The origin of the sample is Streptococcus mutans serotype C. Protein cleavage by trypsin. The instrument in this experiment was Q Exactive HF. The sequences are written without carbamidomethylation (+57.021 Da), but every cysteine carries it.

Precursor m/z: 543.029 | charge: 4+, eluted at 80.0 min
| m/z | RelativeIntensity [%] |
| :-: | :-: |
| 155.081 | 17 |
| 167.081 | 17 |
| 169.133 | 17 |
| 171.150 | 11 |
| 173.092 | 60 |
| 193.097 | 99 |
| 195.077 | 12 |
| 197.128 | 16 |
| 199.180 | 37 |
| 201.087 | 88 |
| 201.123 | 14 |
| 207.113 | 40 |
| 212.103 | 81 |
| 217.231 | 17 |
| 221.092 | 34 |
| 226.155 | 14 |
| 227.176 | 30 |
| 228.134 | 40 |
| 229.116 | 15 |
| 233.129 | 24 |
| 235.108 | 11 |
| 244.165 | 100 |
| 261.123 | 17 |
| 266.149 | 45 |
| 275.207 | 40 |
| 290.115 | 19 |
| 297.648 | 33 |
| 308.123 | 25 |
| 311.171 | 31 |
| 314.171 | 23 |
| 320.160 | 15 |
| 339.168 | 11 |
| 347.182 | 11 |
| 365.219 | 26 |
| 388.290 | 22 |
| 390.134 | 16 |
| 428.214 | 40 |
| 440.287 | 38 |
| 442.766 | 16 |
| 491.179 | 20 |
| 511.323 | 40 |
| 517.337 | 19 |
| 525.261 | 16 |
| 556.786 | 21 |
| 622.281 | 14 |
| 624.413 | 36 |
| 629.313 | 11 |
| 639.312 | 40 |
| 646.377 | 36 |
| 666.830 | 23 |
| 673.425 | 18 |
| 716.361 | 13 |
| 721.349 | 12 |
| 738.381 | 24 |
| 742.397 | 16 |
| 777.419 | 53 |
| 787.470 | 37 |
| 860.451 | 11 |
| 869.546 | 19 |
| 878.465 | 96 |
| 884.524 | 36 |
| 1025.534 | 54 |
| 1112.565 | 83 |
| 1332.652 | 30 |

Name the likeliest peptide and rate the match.
AEINPNVVGYSFTMEEIKK
Probability correct: 99%

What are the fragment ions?
  173.092 a2
  193.097 internal GY-28
  201.087 b2
  207.113 internal SF-28
  212.103 internal NP
  221.092 internal GY
  228.134 internal IN
  235.108 internal SF
  275.207 y2
  290.115 internal GYS-18
  308.123 internal GYS
  311.171 internal PNV
  314.171 b3
  320.160 internal VGY
  388.290 y3
  390.134 internal MEE
  428.214 b4
  491.179 internal TMEE
  517.337 y4
  525.261 b5
  556.786 y9^2+
  622.281 b6-17
  629.313 y10-18^2+
  639.312 b6
  646.377 y5
  666.830 y11^2+
  716.361 y12^2+
  721.349 b7-17
  738.381 b7
  777.419 y6
  860.451 y7-18
  878.465 y7
  1025.534 y8
  1112.565 y9
  1332.652 y11
Another precursor seems to contribute: ILVETDAPYLAPVPK/3 at m/z 542.64, with b2 227.176, y2 244.165, y4 440.287, y5 511.323, b7 742.397, y7 787.470, y8 884.524